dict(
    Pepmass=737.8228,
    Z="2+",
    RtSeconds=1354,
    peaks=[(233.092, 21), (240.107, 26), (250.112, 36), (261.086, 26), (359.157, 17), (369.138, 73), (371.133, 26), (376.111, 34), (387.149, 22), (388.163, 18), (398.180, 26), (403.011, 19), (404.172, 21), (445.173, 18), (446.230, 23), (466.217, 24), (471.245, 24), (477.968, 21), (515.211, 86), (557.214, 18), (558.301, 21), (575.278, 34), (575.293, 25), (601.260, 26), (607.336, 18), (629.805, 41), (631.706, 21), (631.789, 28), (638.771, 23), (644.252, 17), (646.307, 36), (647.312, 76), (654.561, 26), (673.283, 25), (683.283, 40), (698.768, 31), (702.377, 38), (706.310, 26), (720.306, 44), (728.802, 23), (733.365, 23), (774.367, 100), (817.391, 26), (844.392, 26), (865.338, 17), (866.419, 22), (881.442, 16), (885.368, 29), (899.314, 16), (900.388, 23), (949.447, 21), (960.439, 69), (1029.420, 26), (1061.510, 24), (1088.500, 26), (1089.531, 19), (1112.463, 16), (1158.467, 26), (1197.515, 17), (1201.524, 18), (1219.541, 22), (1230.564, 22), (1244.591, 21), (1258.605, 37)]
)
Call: EQEQWQAEEAAR
Assignment confidence: 0.99
Close rivals: nothing close
Elemental formula: C61H91N19O24
Calculated monoisotopic mass: 1473.6484 Da
Precursor error: -11.8 ppm
Explained intensity: 32%
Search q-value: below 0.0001
From protein: Small ribosomal subunit protein mS26 (MRPS26, Q3SZ86)
Organism: Bos taurus
Neutral mass: 1473.631 Da
Annotation: y4 (446.230) | y5 (575.278) | y6 (646.307) | y7 (774.367) | y8 (960.439) | y9 (1088.500) | b3 (387.149) | b4 (515.211) | b7 (900.388) | b8 (1029.420) | b9 (1158.467) | b3-H2O (369.138) | b5-H2O (683.283) | a3 (359.157)

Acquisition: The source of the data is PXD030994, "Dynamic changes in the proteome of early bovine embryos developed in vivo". The biological source of the sample is Bos taurus. Recorded for this sample: strain: Holstein (donor dams); material: pooled embryos; setting: developed in vivo; time: blastocyst. Protease: trypsin. Instrument: timsTOF Pro.